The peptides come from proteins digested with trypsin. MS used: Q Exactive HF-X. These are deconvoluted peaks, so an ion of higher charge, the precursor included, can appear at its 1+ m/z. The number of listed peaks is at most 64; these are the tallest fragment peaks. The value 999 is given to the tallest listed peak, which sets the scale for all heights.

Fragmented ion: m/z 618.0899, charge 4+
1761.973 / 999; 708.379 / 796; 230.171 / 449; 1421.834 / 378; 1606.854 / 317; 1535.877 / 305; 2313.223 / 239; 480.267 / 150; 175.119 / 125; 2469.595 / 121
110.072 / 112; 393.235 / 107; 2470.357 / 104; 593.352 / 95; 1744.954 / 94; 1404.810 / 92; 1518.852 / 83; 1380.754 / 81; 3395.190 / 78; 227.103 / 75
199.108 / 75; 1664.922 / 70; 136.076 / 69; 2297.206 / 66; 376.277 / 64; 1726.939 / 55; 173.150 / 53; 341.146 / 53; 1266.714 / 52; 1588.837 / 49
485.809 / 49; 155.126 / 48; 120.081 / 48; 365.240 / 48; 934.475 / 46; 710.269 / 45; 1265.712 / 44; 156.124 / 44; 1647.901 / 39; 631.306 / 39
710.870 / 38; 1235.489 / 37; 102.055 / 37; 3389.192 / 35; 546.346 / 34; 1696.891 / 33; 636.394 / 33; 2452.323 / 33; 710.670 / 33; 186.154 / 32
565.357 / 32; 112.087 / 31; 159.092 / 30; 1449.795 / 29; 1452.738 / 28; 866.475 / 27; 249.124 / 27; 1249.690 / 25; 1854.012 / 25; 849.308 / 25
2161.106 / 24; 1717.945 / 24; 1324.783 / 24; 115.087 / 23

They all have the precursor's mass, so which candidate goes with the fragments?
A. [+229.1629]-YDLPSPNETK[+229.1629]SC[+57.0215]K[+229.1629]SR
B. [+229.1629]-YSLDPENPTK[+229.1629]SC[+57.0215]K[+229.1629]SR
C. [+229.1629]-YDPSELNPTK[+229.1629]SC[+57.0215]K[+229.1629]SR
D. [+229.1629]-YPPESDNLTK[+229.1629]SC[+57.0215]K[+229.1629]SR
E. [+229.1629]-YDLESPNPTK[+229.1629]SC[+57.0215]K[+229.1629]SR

Option B, [+229.1629]-YSLDPENPTK[+229.1629]SC[+57.0215]K[+229.1629]SR.

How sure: 0.99
Explained peaks: y1 175.119, y5 866.475, y7 1324.783, y8 1421.834, y9 1535.877, y10 1664.922, y11 1761.973, b1 393.235, b2 480.267, b3 593.352, b4 708.379, b6 934.475, y8-NH3 1404.810, y9-NH3 1518.852, y10-NH3 1647.901, y11-NH3 1744.954, a1 365.240, a3 565.357, int. PT 199.108, int. PE 227.103, int. PEN 341.146, int. TK[+229.1629]S 546.346, imm. E 102.055, imm. R-NH3 112.087, imm. Y 136.076, whole tag 230.171